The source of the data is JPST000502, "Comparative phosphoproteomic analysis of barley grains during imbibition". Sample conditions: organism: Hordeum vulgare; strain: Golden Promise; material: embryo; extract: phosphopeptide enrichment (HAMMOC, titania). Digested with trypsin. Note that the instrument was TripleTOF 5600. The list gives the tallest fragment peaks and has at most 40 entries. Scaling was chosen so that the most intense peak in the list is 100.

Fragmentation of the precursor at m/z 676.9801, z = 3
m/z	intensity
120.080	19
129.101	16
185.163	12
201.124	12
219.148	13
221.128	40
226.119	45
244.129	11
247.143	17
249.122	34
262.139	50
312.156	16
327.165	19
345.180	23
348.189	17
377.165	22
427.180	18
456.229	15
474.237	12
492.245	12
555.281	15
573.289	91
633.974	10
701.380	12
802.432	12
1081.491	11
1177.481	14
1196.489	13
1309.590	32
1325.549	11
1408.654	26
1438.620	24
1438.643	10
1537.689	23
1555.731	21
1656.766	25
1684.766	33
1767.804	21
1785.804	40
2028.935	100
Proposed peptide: GSVTFVIDC[+305.0682]TKPVDDK (90%)
Mods: glutathionylation on C9 | Matched intensity: 80% | Bond coverage: 10 of 15
Explained peaks:
120.080	19	imm. F
129.101	16	y1-H2O
185.163	12	none
201.124	12	internal-VT
219.148	13	internal-FV-CO
221.128	40	internal-TF-CO
226.119	45	b3-H2O
244.129	11	b3
247.143	17	internal-FV
249.122	34	internal-TF
262.139	50	y2
312.156	16	internal-PVD
327.165	19	b4-H2O
345.180	23	b4
348.189	17	none
377.165	22	y3
427.180	18	internal-PVDD
456.229	15	none
474.237	12	b5-H2O
492.245	12	b5
555.281	15	y5-H2O
573.289	91	y5
633.974	10	none
701.380	12	y6
802.432	12	y7
1081.491	11	none
1177.481	14	none
1196.489	13	none
1309.590	32	none
1325.549	11	y9
1408.654	26	none
1438.620	24	y10
1438.643	10	b11-H2O
1537.689	23	y11
1555.731	21	none
1656.766	25	none
1684.766	33	y12
1767.804	21	b14
1785.804	40	y13
2028.935	100	p